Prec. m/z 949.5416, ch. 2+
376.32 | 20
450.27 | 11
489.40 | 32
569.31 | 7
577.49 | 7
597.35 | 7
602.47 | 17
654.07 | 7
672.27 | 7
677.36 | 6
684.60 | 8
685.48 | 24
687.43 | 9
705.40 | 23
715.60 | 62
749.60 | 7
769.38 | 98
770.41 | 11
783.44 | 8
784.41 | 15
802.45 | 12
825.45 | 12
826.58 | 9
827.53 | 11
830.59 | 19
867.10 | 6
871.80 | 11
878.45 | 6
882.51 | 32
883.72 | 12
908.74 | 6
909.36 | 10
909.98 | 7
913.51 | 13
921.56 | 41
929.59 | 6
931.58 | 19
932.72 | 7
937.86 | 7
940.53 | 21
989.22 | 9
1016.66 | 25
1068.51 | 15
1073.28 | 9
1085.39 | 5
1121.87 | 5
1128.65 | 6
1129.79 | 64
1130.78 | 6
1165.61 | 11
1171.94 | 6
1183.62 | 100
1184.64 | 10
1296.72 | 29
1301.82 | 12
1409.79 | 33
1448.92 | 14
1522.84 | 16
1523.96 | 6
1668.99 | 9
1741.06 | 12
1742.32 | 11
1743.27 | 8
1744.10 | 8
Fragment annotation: 376.32 is y1, 489.40 is y2, 602.47 is y3, 715.60 is y4, 830.59 is y5, 1016.66 is y6, 1129.79 is y7, 1301.82 is y9, 1448.92 is y10, 450.27 is b2, 597.35 is b3, 769.38 is b5, 882.51 is b6, 1068.51 is b7, 1183.62 is b8, 1296.72 is b9, 1409.79 is b10, 1522.84 is b11, 1165.61 is b8-H2O, 569.31 is a3, 940.53 is precursor-H2O^2, 770.41 is b5 iso1, 1130.78 is y7 iso1, 1184.64 is b8 iso1, 1523.96 is b11 iso1
First choice: (+229.16)-GYFGDIWDIILK(+229.16)
ID confidence: near certain, 99%
Precursor mass error: -3.6 ppm
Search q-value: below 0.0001
Source protein: Fatty-acid amide hydrolase 1 (Faah, P97612)
Residues: 525-536
Neutral mass: 1897.069 Da
Order not shown by the fragments: G1-Y2, G4-D5

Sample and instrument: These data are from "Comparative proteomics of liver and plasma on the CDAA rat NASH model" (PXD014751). Source species: Rattus norvegicus. Sample details: strain: Han Wistar (RjHan:WI); time: 12 weeks on diet; diet: CDAA and CSAA animals mixed in one TMT plex. Digested with trypsin. For these measurements the instrument was Orbitrap Fusion Lumos and fragmentation was done by CID. Fragment tolerance: 0.5 m/z.